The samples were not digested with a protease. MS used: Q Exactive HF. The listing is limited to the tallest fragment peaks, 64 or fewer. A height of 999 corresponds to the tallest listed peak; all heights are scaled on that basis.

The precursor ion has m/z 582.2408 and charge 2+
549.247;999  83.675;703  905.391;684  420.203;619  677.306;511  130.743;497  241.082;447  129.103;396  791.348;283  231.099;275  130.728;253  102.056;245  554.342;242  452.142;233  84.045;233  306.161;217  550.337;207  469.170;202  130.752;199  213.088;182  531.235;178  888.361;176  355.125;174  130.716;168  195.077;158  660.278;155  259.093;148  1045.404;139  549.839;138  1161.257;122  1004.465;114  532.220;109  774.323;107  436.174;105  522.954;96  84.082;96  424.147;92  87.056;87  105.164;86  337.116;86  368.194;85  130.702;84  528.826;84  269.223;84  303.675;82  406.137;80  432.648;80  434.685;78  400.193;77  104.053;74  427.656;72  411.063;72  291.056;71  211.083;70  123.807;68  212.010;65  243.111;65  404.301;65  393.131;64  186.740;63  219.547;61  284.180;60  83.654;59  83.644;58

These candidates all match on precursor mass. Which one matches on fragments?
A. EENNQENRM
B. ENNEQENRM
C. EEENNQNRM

Answer: A, EENNQENRM.

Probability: 99%
Ions assigned: 84.045 [imm E-H2O]; 87.056 [imm N]; 102.056 [a1]; 104.053 [imm M]; 231.099 [a2]; 241.082 [b2-H2O]; 243.111 [internal NQ]; 259.093 [b2]; 306.161 [y2]; 355.125 [b3-H2O]; 400.193 [internal ENR]; 420.203 [y3]; 469.170 [b4-H2O]; 531.235 [y4-H2O]; 532.220 [y4-NH3]; 549.247 [y4]; 660.278 [y5-NH3]; 677.306 [y5]; 774.323 [y6-NH3]; 791.348 [y6]; 888.361 [y7-NH3]; 905.391 [y7]